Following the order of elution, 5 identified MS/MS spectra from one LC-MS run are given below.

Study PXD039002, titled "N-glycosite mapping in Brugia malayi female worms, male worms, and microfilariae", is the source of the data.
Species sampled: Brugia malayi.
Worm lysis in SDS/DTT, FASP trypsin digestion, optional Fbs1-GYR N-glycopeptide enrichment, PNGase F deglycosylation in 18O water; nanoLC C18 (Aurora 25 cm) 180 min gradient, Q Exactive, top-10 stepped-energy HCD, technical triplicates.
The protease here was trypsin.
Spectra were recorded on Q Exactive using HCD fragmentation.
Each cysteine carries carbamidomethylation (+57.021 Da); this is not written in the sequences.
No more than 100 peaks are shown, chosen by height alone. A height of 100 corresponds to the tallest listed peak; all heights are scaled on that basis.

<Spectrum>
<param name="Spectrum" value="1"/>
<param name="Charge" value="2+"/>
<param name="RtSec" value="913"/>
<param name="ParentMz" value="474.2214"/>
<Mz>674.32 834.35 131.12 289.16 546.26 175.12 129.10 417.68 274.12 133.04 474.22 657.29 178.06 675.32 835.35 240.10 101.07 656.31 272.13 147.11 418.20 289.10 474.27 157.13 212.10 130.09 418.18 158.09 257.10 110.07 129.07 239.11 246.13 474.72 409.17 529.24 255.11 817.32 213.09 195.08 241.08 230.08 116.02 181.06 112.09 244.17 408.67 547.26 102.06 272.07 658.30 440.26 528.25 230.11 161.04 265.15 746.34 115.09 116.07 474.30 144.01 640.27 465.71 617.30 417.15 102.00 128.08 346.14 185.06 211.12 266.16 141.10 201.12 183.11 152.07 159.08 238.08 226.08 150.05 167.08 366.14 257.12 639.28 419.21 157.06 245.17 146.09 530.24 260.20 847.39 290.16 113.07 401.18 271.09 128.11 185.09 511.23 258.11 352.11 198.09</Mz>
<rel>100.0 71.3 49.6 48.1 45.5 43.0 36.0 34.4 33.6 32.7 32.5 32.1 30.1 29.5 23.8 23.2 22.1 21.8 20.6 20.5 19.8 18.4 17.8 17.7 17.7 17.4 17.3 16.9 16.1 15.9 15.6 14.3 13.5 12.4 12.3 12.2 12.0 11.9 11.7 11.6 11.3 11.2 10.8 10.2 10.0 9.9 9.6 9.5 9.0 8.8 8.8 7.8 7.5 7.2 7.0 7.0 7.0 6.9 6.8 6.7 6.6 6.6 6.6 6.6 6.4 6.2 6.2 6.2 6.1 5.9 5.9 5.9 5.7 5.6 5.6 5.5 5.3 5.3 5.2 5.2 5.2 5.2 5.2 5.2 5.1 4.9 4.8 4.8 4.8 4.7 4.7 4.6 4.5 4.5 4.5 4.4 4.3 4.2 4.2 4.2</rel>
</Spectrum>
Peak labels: y1 +R 175.12 | y2 +N 289.16 | y3 +E 418.20 | y4 +Q 546.26 | y5 +Q 674.32 | y6 +C 834.35 | y6²⁺ 417.68 | b2 +IC 274.12 | y1-NH3 158.09 | y2-NH3 272.13 | y3-NH3 401.18 | y4-H2O 528.25 | y4-NH3 529.24 | y5-H2O 656.31 | y5-NH3 657.29 | y6-NH3 817.32 | y6-H2O²⁺ 408.67 | y6-NH3²⁺ 409.17 | a2 246.13 | parent-NH3²⁺ 465.71 | parent²⁺ 474.22 | internal QE-CO 230.11 | internal QE-H2O 240.10 | internal QQ 257.12 | internal QE 258.11 | internal CQ 289.10 | internal CQQ 417.15 | immonium Q 101.07 | immonium E 102.06 | immonium R-NH3 112.09 | immonium C(cam) 133.04 | y2+i 290.16 | y6²⁺+i 418.18 | y3+i 419.21 | parent²⁺+i 474.72 | y4-NH3+i 530.24 | y4+i 547.26 | y5-NH3+i 658.30 | y5+i 675.32 | y6+i 835.35
Candidate peptides:
1) ICQQENR | near certain

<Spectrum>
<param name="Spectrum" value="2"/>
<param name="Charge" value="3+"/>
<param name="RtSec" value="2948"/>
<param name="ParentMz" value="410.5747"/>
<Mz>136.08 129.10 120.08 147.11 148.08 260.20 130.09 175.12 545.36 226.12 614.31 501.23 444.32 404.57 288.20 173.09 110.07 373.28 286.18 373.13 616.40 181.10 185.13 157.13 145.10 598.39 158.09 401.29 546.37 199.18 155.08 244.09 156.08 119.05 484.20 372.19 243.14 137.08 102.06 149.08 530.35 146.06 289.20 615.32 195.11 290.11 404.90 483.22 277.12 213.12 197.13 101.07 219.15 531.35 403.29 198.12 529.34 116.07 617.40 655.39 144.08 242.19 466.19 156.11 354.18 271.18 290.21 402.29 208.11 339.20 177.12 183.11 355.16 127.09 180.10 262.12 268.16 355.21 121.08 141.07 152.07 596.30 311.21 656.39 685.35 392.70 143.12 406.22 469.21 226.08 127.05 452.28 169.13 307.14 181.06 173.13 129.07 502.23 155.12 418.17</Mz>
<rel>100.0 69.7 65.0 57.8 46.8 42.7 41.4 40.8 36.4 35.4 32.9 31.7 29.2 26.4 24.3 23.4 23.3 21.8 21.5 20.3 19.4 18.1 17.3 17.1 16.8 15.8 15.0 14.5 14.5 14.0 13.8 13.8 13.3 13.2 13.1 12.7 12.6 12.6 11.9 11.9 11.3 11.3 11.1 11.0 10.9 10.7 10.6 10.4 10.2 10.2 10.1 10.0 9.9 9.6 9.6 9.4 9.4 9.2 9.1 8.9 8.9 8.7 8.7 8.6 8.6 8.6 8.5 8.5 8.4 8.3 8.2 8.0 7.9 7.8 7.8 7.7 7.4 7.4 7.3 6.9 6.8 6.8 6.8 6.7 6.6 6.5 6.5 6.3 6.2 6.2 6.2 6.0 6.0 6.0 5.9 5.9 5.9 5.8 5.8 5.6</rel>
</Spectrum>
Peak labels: y1 +K 147.11 | y2 +L 260.20 | y3 +I 373.28 | y4 +A 444.32 | y5 +T 545.36 | y6 +A 616.40 | b2 +KN 243.14 | b3 +E 372.19 | b4 +E 501.23 | b5 +L 614.31 | b6 +A 685.35 | y1-H2O 129.10 | y1-NH3 130.09 | y2-H2O 242.19 | y6-H2O 598.39 | b2-NH3 226.12 | b3-H2O 354.18 | b3-NH3 355.16 | b4-H2O 483.22 | b4-NH3 484.20 | b5-H2O 596.30 | parent-H2O³⁺ 404.57 | internal LAT-H2O 268.16 | internal LAT 286.18 | internal NEE 373.13 | immonium E 102.06 | parent-H2O³⁺+i 404.90 | b4+i 502.23 | y5+i 546.37 | b5+i 615.32 | y6+i 617.40
Candidate peptides:
1) KNEELATAILK | near certain

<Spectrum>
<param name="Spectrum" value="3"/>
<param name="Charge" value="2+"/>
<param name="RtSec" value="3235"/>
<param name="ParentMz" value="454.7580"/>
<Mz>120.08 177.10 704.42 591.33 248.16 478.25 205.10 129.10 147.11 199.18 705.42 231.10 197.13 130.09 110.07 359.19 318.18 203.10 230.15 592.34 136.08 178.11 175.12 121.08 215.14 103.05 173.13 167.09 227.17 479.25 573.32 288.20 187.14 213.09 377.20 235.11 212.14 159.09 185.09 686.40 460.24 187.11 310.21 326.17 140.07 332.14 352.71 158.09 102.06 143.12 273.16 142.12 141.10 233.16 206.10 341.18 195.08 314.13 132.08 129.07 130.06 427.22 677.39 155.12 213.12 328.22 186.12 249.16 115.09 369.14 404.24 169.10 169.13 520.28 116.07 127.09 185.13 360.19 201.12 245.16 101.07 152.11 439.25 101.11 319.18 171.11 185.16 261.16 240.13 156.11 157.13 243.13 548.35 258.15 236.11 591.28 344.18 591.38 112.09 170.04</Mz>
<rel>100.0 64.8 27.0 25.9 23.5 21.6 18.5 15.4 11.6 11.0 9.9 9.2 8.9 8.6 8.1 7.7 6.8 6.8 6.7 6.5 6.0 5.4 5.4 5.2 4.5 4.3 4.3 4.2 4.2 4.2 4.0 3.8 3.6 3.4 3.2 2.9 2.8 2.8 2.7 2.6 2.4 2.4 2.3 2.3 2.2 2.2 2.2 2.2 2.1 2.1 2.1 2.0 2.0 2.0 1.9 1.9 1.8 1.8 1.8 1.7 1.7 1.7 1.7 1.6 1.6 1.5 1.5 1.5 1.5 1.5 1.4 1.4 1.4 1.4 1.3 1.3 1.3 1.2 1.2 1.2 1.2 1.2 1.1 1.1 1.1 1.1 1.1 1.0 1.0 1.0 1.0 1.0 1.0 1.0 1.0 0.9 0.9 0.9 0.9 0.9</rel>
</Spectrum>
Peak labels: y1 +K 147.11 | y2 +T 248.16 | y3 +E 377.20 | y4 +T 478.25 | y5 +L 591.33 | y6 +L 704.42 | y6²⁺ 352.71 | b2 +GF 205.10 | b3 +L 318.18 | y1-H2O 129.10 | y1-NH3 130.09 | y2-H2O 230.15 | y3-H2O 359.19 | y4-H2O 460.24 | y5-H2O 573.32 | y6-H2O 686.40 | a2 177.10 | internal LT-CO 187.14 | internal LT-H2O 197.13 | internal LL-CO 199.18 | internal TE-CO 203.10 | internal TE-H2O 213.09 | internal LT 215.14 | internal LL 227.17 | internal TE 231.10 | internal FL-CO 233.16 | internal FL 261.16 | internal LLT-H2O 310.21 | internal TET-H2O 314.13 | internal LTE-H2O 326.17 | internal LLT 328.22 | internal TET 332.14 | internal LTE 344.18 | immonium K 101.11 | immonium E 102.06 | immonium F 120.08 | immonium F+i 121.08 | a2+i 178.11 | b2+i 206.10 | y2+i 249.16 | b3+i 319.18 | y3-H2O+i 360.19 | y4+i 479.25 | y5+i 592.34 | y6+i 705.42
Candidate peptides:
1) GFLLTETK | near certain

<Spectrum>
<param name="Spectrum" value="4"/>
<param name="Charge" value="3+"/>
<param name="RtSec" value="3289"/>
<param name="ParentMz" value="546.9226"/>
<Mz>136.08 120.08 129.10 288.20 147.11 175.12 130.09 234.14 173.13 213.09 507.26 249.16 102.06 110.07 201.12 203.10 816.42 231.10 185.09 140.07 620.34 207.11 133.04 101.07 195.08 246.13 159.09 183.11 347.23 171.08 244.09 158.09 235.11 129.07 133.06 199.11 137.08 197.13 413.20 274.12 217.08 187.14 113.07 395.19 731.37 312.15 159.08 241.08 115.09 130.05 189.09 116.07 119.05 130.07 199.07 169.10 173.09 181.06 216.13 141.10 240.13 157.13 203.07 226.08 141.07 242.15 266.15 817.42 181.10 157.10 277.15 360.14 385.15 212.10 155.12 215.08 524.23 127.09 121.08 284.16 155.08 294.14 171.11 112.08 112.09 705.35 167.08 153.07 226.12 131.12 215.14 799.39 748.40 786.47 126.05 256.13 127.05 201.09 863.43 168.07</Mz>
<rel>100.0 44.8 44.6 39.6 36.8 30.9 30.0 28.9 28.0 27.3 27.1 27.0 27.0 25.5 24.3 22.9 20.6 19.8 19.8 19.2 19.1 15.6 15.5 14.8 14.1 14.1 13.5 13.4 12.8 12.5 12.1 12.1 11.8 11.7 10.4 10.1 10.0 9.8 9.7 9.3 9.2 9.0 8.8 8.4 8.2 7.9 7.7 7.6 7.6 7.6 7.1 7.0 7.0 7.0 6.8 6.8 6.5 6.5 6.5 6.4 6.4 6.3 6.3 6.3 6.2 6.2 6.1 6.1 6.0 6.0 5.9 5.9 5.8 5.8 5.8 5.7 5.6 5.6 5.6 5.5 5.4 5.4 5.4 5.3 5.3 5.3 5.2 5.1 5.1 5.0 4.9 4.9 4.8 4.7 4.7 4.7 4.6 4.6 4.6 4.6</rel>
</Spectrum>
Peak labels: y1 +K 147.11 | y2 +S 234.14 | y3 +L 347.23 | y4 +C 507.26 | y5 +L 620.34 | y6 +Q 748.40 | y7 +D 863.43 | b2 +ET 231.10 | y1-H2O 129.10 | y1-NH3 130.09 | y2-H2O 216.13 | y6-NH3 731.37 | b2-H2O 213.09 | b3-H2O 312.15 | b4-H2O 413.20 | a1 102.06 | a2 203.10 | internal TEE 360.14 | immonium Q 101.07 | immonium C(cam) 133.04
Candidate peptides:
1) ETVTEESDQLCLSK | near certain

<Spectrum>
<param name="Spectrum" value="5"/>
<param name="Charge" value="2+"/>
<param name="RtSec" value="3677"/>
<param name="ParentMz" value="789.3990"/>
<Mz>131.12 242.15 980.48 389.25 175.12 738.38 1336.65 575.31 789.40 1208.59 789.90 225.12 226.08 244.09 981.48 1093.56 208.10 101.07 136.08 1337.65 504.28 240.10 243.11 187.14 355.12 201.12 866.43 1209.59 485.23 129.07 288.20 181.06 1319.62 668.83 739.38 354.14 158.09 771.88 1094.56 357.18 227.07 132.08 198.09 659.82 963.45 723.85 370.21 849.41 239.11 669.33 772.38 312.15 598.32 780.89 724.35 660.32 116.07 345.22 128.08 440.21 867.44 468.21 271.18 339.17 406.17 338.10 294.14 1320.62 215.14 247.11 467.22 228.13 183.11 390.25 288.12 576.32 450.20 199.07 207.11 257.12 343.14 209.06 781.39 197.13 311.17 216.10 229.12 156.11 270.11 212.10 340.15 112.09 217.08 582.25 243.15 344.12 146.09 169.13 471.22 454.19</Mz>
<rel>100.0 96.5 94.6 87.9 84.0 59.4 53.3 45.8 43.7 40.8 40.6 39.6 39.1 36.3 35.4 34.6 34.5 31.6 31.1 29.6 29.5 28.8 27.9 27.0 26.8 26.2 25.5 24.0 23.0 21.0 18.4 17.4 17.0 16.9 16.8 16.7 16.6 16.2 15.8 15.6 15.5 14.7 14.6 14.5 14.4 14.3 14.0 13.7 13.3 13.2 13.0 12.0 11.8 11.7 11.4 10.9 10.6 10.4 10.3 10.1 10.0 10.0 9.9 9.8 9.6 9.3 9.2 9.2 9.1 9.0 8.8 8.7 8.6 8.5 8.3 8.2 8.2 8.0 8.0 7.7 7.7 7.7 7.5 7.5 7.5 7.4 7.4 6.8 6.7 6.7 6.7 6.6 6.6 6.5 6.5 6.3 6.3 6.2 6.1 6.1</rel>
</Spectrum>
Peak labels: y1 +R 175.12 | y2 +I 288.20 | y3 +T 389.25 | y4 +D 504.28 | y5 +A 575.31 | y6 +Y 738.38 | y7 +Q 866.43 | y8 +N 980.48 | y9 +I 1093.56 | y10 +D 1208.59 | y11 +Q 1336.65 | y11²⁺ 668.83 | b2 +LQ 242.15 | b3 +Q 370.21 | b4 +D 485.23 | b5 +I 598.32 | y1-NH3 158.09 | y2-NH3 271.18 | y7-NH3 849.41 | y8-NH3 963.45 | y11-NH3 1319.62 | y11-H2O²⁺ 659.82 | y12-H2O²⁺ 723.85 | b2-NH3 225.12 | b4-H2O 467.22 | b4-NH3 468.21 | parent-NH3²⁺ 780.89 | parent²⁺ 789.40 | internal TI-CO 187.14 | internal TI-H2O 197.13 | internal DT-H2O 199.07 | internal DI-CO 201.12 | internal TI 215.14 | internal QD-CO 216.10 | internal DT 217.08 | internal IN 228.13 | internal DI 229.12 | internal NQ 243.11 | internal QD 244.09 | internal QQ 257.12 | internal ADT-H2O 270.11 | internal ADT 288.12 | internal QDI 357.18 | internal NQY 406.17 | internal QDIN 471.22 | immonium Q 101.07 | immonium R-NH3 112.09 | immonium Y 136.08 | b2+i 243.15 | y3+i 390.25 | y5+i 576.32 | y11-H2O²⁺+i 660.32 | y11²⁺+i 669.33 | y12-H2O²⁺+i 724.35 | y6+i 739.38 | parent-NH3²⁺+i 781.39 | parent²⁺+i 789.90 | y7+i 867.44 | y8+i 981.48 | y9+i 1094.56 | y10+i 1209.59 | y11-NH3+i 1320.62 | y11+i 1337.65
Candidate peptides:
1) LQQDINQYADTIR | near certain